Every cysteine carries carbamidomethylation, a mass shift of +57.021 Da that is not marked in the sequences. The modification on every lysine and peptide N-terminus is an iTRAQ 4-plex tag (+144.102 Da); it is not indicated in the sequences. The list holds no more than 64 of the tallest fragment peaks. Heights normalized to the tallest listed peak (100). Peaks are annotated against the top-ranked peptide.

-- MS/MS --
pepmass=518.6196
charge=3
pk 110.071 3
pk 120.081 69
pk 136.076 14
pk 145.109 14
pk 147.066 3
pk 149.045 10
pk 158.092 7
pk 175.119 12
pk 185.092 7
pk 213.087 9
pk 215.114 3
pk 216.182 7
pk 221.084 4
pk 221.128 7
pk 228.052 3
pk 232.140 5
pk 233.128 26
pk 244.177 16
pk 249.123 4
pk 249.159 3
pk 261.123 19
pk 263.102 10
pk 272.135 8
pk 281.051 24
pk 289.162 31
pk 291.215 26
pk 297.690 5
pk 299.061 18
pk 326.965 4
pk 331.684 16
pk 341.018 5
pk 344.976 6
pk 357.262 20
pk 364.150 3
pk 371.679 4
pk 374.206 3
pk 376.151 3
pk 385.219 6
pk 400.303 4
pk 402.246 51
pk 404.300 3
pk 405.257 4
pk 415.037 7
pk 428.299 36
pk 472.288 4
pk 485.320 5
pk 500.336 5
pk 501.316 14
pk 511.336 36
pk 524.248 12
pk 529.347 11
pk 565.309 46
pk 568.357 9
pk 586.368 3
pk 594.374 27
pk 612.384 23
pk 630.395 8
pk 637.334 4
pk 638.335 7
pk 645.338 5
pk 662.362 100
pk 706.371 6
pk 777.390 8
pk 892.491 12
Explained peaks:
y6 662.36
F immonium 120.08
y4 402.25
y5 565.31
b3 428.30
b4-H2O 511.34
y3 289.16
internal PY-CO 233.13
b5-H2O 612.38
b2 357.26
internal PY 261.12
b1 244.18
y6++ 331.68
Y immonium 136.08
whole tag 145.11
b7 892.49
y1 175.12
b4 529.35
internal FD 263.10
internal DP 213.09
y7 777.39
y3-NH3 272.14
b5 630.40
y1-NH3 158.09
internal TF-CO 221.13
internal DP-CO 185.09
a1 216.18
y4-NH3 385.22
y2 232.14
y6-NH3 645.34
a3 400.30
internal TF 249.12
internal TFD 364.15
internal PYL 374.21
y2-NH3 215.11
internal DPY 376.15
Call: VLATTFDPYLGGR
Posterior probability: 0.99
Modified residues: only the fixed ones
Molecular formula: C69[13C]3H112N17[15N]O20
Monoisotopic mass: 1552.8371 Da
Mass error: -0.1 ppm
Explained intensity: 74%
Bonds covered: 12 of 12
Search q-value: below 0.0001
Protein match: Heat shock 70 kDa protein 4L (Hspa4l, P48722)
Species: Mus musculus
Measured neutral mass: 1552.837 Da

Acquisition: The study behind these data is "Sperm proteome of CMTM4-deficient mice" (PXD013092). organism=Mus musculus. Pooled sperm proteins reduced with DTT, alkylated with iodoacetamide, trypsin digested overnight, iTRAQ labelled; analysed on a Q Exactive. Conditions of this sample: material: sperm; itraq mix: Cmtm4 knockout and wild type. Digestion was done with trypsin. MS instrument: Q Exactive.